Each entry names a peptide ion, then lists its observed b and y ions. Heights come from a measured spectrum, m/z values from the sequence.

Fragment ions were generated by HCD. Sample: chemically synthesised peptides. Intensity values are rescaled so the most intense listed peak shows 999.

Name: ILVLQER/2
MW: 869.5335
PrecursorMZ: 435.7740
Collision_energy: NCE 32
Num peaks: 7
175.119 190 y1
227.175 270 b2
304.162 30 y2
326.244 20 b3
545.304 430 y4
644.373 999 y5
757.457 330 y6

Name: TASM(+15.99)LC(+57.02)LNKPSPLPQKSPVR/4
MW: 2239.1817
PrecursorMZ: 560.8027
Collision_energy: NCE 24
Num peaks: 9
173.092 250 b2
406.243 107 y7²⁺
574.322 36 y15³⁺
603.354 143 y11²⁺
612.017 107 y16³⁺
661.029 71 y17³⁺
690.040 999 y18³⁺
713.719 107 y19³⁺
811.478 36 y7

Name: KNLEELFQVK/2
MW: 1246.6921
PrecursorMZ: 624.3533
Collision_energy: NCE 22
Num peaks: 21
147.113 323 y1
243.145 154 b2
246.181 246 y2
356.229 169 b3
374.240 154 y3
437.737 46 b7²⁺
485.272 154 b4
501.766 123 b8²⁺
521.308 169 y4
551.301 77 b9²⁺
560.306 92 y9²⁺
614.314 123 b5
634.392 200 y5
727.398 123 b6
763.435 231 y6
874.467 108 b7
892.477 261 y7
1002.525 184 b8
1005.562 323 y8
1101.594 246 b9
1119.604 999 y9